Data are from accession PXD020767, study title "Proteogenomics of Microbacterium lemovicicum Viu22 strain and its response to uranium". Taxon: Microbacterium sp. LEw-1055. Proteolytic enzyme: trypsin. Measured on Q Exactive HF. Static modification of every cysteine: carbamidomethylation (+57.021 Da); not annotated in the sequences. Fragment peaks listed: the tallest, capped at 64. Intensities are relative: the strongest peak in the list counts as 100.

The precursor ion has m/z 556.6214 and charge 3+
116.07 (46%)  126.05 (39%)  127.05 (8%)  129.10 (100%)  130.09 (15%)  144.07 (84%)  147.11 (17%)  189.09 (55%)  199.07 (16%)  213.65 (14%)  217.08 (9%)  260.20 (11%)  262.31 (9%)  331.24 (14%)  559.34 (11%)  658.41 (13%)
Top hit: DTGSAKFDSTVEVALK (confidence 90%)
Modifications: none; Theoretical neutral mass: 1666.8414 Da; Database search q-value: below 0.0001; Observed mass: 1666.842 Da
Peak annotations: y(1)-H2O (129.10) | a(2) (189.09) | y(1) (147.11) | b(2)-H2O (199.07) | y(1)-NH3 (130.09) | y(3) (331.24) | y(6) (658.41) | y(5) (559.34) | y(2) (260.20) | b(2) (217.08)